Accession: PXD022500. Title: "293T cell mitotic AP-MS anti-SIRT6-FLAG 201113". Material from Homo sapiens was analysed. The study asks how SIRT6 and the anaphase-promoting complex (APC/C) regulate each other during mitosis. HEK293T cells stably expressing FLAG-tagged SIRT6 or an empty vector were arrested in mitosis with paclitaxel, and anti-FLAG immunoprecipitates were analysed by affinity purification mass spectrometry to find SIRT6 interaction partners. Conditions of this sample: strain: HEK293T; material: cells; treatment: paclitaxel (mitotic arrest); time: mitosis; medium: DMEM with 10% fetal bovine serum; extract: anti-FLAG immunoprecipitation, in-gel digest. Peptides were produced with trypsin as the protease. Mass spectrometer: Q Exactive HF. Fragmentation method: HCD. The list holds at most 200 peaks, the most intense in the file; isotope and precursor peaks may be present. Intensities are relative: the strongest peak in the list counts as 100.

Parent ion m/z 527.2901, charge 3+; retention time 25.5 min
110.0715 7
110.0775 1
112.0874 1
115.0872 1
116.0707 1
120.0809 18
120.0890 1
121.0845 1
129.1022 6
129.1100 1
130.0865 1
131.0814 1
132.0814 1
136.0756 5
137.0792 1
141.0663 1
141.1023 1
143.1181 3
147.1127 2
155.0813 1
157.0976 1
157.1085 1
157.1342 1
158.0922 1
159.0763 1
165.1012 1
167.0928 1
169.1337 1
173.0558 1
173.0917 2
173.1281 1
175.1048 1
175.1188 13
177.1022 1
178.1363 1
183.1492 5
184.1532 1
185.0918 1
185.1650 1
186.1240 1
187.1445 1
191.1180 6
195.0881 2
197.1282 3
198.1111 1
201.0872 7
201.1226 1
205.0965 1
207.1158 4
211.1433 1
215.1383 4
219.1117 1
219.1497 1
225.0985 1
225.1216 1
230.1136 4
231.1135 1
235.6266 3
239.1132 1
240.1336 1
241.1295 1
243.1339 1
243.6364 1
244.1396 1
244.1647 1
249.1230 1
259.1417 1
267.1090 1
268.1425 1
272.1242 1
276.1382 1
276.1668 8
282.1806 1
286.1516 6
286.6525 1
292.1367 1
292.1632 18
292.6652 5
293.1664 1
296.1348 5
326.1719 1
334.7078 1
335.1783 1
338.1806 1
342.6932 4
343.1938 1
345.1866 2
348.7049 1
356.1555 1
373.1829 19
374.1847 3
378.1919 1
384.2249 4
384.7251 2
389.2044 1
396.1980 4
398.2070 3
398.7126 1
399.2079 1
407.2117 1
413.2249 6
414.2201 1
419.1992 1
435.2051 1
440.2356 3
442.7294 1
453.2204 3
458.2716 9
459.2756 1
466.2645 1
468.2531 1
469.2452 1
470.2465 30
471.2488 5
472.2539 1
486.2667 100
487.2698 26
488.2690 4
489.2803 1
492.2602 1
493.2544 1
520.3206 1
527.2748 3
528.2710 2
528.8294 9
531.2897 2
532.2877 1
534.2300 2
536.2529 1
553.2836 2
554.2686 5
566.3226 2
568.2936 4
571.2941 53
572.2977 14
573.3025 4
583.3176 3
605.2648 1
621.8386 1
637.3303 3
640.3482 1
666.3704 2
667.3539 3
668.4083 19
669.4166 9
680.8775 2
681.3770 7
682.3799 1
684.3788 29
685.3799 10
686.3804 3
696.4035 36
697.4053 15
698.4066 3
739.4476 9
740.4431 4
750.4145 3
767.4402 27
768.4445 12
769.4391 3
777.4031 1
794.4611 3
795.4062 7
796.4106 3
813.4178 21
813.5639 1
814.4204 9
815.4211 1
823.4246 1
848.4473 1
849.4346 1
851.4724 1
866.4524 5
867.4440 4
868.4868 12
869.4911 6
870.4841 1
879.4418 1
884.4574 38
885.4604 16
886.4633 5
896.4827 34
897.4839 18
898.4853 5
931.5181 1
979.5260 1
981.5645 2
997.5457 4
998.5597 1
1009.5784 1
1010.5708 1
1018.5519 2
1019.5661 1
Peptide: RSELPIAELTGHTR (prob. 99%)
Theoretical neutral mass: 1578.8478 Da; Protein's organism: Homo sapiens; Observed mass: 1578.848 Da
Fragment annotation:
m/z 110.0715: imm H
m/z 112.0874: imm R-NH3
m/z 131.0814: int. TG-CO
m/z 141.0663: int. TG-H2O
m/z 157.1085: y(1)-H2O
m/z 158.0922: y(1)-NH3
m/z 159.0763: int. TG
m/z 167.0928: int. GH-CO
m/z 173.0917: int. AE-CO
m/z 175.1188: y(1)
m/z 183.1492: int. LP-CO
m/z 184.1532: int. LP-CO iso1
m/z 187.1445: int. LT-CO
m/z 195.0881: int. GH
m/z 197.1282: int. LT-H2O
m/z 198.1111: y(3)-H2O^2+
m/z 201.0872: int. AE
m/z 207.1158: y(3)^2+
m/z 211.1433: int. LP
m/z 215.1383: int. LT
m/z 225.1216: int. EL-H2O
m/z 235.6266: y(4)^2+
m/z 239.1132: int. HT
m/z 243.1339: int. EL
m/z 243.6364: b(4)^2+
m/z 244.1396: b(4)^2+ iso1
m/z 259.1417: y(2)-NH3
m/z 276.1668: y(2)
m/z 282.1806: int. PIA
m/z 286.1516: y(5)^2+
m/z 286.6525: y(5)^2+ iso1
m/z 292.1632: b(5)^2+
m/z 292.6652: b(5)^2+ iso1
m/z 293.1664: b(5)^2+ iso2
m/z 296.1348: int. TGH
m/z 342.6932: y(6)^2+
m/z 343.1938: y(6)^2+ iso1
m/z 345.1866: a(3)
m/z 348.7049: b(6)^2+
m/z 356.1555: b(3)-NH3
m/z 373.1829: b(3)
m/z 374.1847: b(3) iso1
m/z 384.2249: b(7)^2+
m/z 384.7251: b(7)^2+ iso1
m/z 396.1980: y(3)-NH3
m/z 398.2070: y(7)-H2O^2+
m/z 398.7126: y(7)-H2O^2+ iso1
m/z 407.2117: y(7)^2+
m/z 413.2249: y(3)
m/z 440.2356: b(8)-NH3^2+
m/z 442.7294: y(8)^2+
m/z 453.2204: y(4)-NH3
m/z 458.2716: a(4)
m/z 459.2756: a(4) iso1
m/z 468.2531: b(4)-H2O
m/z 469.2452: b(4)-NH3
m/z 470.2465: y(4)
m/z 471.2488: y(4) iso1
m/z 472.2539: y(4) iso2
m/z 486.2667: b(4)
m/z 487.2698: b(4) iso1
m/z 488.2690: b(4) iso2
m/z 553.2836: y(5)-H2O
m/z 554.2686: y(5)-NH3
m/z 571.2941: y(5)
m/z 572.2977: y(5) iso1
m/z 573.3025: y(5) iso2
m/z 583.3176: b(5)
m/z 666.3704: y(6)-H2O
m/z 667.3539: y(6)-NH3
m/z 668.4083: a(6)
m/z 669.4166: a(6) iso1
m/z 684.3788: y(6)
m/z 685.3799: y(6) iso1
m/z 686.3804: y(6) iso2
m/z 696.4035: b(6)
m/z 697.4053: b(6) iso1
m/z 698.4066: b(6) iso2
m/z 739.4476: a(7)
m/z 750.4145: b(7)-NH3
m/z 767.4402: b(7)
m/z 768.4445: b(7) iso1
m/z 795.4062: y(7)-H2O
m/z 796.4106: y(7)-H2O iso1
m/z 813.4178: y(7)
m/z 814.4204: y(7) iso1
m/z 815.4211: y(7) iso2
m/z 866.4524: y(8)-H2O
m/z 868.4868: a(8)
m/z 869.4911: a(8) iso1
m/z 884.4574: y(8)
m/z 885.4604: y(8) iso1
m/z 886.4633: y(8) iso2
m/z 896.4827: b(8)
m/z 897.4839: b(8) iso1
m/z 898.4853: b(8) iso2
m/z 979.5260: y(9)-H2O
m/z 997.5457: y(9)